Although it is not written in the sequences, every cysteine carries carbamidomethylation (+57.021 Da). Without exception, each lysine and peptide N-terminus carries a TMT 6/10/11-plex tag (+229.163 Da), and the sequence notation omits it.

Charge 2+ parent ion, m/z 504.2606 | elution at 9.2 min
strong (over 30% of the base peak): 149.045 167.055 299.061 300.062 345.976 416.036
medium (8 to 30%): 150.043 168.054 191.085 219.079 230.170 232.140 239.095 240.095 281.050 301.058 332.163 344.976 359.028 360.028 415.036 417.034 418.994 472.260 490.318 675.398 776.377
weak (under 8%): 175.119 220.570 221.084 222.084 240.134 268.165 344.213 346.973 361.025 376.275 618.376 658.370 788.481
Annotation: {"175.119": "y1 +R", "232.140": "y2 +G", "344.213": "b1 +N", "776.377": "b5", "230.170": "cleaved tag"}
Rank 1: NPYGDGR
Reliability: 0.90
Mods: only the fixed ones; Calculated monoisotopic mass: 1006.5035 Da; Cleavages seen: 3 of 6; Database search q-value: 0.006; From protein: UDP-N-acetylglucosamine 2-epimerase (non-hydrolyzing) (DQK91_05400, A0A6P1ZKM9); Species: Oceanidesulfovibrio marinus; Measured neutral mass: 1006.507 Da

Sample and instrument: Material from Oceanidesulfovibrio marinus was analysed. Experimental condition: run type: fraction series; strain: CS1; material: cells. Protease used: trypsin. Instrument = Q Exactive Plus; fragmentation = HCD.